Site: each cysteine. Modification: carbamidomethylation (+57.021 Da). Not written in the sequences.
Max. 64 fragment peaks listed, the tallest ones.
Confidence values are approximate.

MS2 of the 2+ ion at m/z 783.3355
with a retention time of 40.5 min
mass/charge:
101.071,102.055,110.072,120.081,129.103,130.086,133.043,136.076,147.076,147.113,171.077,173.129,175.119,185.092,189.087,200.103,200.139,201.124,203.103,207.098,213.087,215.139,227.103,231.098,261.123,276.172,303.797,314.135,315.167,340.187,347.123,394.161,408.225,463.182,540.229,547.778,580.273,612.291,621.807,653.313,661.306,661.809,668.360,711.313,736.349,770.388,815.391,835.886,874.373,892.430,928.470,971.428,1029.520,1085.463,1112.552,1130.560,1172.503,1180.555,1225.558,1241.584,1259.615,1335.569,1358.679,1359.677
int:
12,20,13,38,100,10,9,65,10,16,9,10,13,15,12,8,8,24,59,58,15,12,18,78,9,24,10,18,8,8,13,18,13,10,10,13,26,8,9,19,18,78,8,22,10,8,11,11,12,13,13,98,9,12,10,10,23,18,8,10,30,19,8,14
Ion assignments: imm(E) at 102.055; imm(F) at 120.081; y1-H2O at 129.103; y1-NH3 at 130.086; imm(Y) at 136.076; y1 at 147.113; a2 at 203.103; b2-H2O at 213.087; b2 at 231.098; PY internal at 261.123; y2-H2O at 276.172; b3 at 394.161; y3 at 408.225; b4-H2O at 463.182; y5 at 580.273; y6 at 711.313; y7 at 874.373; y8 at 971.428; y9 at 1085.463; y10 at 1172.503; y11 at 1335.569
Assignment: TEYSNPYMGDNFK
Confidence in the match: confident, 99%
Elemental formula: C69H96N16O24S | Mass error: +3.9 ppm | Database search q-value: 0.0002 | Source protein: Phosphatidylinositol transfer protein alpha isoform-like (LOC116294861, A0A6P8HSI4) | Position in protein: 98-110

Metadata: The sample was sourced from Actinia fragacea. Sample details: extract: SDT buffer protein extract, trypsin digest. Peptides were produced with trypsin as the protease. Mass spectrometer: Q Exactive HF. Fragmentation method: HCD.